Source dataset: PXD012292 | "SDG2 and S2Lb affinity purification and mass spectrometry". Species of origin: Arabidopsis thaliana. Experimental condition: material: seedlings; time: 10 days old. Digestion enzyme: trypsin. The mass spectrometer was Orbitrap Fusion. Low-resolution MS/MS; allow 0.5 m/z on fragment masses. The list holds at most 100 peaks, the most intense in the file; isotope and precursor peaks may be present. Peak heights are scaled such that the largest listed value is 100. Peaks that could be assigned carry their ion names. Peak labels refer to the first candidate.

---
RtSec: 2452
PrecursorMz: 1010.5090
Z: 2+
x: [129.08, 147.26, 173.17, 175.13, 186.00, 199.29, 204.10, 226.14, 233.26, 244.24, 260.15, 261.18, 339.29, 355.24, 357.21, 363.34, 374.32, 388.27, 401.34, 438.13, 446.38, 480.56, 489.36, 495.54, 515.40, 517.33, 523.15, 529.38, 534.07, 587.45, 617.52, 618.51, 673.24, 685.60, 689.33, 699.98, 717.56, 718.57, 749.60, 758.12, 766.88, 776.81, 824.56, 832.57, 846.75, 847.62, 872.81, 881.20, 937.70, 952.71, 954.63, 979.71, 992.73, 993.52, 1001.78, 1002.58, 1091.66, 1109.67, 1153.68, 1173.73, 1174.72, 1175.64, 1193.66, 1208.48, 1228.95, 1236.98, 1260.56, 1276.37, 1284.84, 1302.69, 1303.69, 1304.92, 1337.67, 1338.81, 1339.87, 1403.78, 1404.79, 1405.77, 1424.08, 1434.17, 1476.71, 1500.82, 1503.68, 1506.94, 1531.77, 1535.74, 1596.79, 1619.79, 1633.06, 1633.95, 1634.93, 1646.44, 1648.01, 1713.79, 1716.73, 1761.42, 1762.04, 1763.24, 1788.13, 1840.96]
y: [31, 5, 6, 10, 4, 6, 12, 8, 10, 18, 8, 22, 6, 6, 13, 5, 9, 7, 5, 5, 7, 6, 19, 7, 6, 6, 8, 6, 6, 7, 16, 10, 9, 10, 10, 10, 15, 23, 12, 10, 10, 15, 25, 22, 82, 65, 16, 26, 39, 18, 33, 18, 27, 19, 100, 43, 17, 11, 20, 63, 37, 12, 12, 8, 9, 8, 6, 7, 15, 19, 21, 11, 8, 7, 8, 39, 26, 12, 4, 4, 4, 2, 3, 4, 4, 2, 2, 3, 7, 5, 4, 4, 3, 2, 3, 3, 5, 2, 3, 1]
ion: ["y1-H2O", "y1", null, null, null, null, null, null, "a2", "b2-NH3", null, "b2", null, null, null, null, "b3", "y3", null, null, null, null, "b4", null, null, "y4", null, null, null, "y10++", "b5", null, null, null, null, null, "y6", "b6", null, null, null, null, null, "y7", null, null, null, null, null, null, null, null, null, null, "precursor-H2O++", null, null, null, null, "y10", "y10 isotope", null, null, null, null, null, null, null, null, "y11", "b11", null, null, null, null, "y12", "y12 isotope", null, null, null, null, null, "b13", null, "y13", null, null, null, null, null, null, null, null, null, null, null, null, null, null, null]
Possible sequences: {"FLLDKTEPEDDEAEKLK": "99%"}
Monoisotopic mass: 2019.0048 Da
Intensity explained: 37%
Residues whose order the peaks leave open: F1-L2, P8-D10, E12-A13, K15-L16